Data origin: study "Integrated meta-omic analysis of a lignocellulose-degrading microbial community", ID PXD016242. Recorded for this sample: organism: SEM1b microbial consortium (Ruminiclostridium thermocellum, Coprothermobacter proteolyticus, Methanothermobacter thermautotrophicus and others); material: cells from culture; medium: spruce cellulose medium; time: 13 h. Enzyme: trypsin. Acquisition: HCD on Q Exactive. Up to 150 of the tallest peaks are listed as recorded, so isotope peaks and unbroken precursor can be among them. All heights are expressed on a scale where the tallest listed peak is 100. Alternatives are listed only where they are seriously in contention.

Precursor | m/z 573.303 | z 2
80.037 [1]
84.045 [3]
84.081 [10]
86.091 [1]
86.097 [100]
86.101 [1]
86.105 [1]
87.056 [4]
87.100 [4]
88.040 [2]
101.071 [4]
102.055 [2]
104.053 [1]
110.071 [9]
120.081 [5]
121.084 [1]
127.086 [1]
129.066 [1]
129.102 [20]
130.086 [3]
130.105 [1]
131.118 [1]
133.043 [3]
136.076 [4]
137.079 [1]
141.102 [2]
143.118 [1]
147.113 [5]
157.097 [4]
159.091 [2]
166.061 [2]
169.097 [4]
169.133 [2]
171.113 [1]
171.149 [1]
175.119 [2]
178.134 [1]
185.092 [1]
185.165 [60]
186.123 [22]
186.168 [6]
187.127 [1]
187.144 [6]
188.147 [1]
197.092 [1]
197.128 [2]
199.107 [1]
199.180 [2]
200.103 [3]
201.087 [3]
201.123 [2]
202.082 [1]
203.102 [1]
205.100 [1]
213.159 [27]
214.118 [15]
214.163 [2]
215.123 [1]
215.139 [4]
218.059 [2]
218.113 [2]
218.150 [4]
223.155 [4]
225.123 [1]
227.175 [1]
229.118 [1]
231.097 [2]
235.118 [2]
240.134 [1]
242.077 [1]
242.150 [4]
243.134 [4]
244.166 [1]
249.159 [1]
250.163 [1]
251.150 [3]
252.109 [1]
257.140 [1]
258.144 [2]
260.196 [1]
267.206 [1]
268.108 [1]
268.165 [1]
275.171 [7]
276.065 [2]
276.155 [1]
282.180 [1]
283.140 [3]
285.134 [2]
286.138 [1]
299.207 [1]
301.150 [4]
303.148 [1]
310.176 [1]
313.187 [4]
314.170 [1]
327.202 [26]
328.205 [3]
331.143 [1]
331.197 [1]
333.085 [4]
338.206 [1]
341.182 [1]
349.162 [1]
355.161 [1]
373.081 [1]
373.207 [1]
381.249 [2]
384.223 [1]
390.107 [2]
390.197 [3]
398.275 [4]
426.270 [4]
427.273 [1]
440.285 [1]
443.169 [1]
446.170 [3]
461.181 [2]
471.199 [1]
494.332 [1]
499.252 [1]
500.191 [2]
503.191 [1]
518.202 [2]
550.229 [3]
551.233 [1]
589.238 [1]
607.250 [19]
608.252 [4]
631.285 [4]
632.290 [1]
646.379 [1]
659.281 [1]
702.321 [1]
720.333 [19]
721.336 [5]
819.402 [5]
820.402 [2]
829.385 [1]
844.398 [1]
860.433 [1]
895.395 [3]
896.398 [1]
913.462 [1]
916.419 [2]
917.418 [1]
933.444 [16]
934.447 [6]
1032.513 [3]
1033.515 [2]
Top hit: IVNVLGC[Carbamidomethyl]DGKA
Match confidence: near certain
Modified residues: carbamidomethylation on C7 | Calculated monoisotopic mass: 1144.5910 Da | Share of listed intensity explained: 69% | Bonds covered: 9 of 10 | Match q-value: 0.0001 | Taxon: Acetivibrio thermocellus
Fragment annotation:
  84.081 immonium K-17
  86.097 immonium L/I
  87.056 immonium N
  88.040 immonium D
  133.043 immonium C(cam)
  143.118 int. LG-28
  171.113 int. LG
  185.165 a2
  186.123 int. GK
  186.168 a2 13C
  187.127 int. GK 13C
  201.123 y2-17
  213.159 b2
  214.118 int. VN
  214.163 b2 13C
  215.123 int. VN 13C
  218.059 int. GC[Carbamidomethyl]
  218.150 y2
  258.144 y3-17
  275.171 y3
  276.065 int. C[Carbamidomethyl]D
  299.207 a3
  301.150 int. DGK
  310.176 b3-17
  313.187 int. VNV
  327.202 b3
  328.205 b3 13C
  331.143 int. LGC[Carbamidomethyl]
  333.085 int. GC[Carbamidomethyl]D
  384.223 int. NVLG
  390.107 int. GC[Carbamidomethyl]DG
  390.197 y4
  398.275 a4
  426.270 b4
  427.273 b4 13C
  446.170 int. LGC[Carbamidomethyl]D
  461.181 int. C[Carbamidomethyl]DGK
  550.229 y5
  551.233 y5 13C
  589.238 y6-18
  607.250 y6
  608.252 y6 13C
  702.321 y7-18
  720.333 y7
  721.336 y7 13C
  819.402 y8
  820.402 y8 13C
  916.419 y9-17
  917.418 y9-17 13C
  933.444 y9
  934.447 y9 13C
  1032.513 y10
  1033.515 y10 13C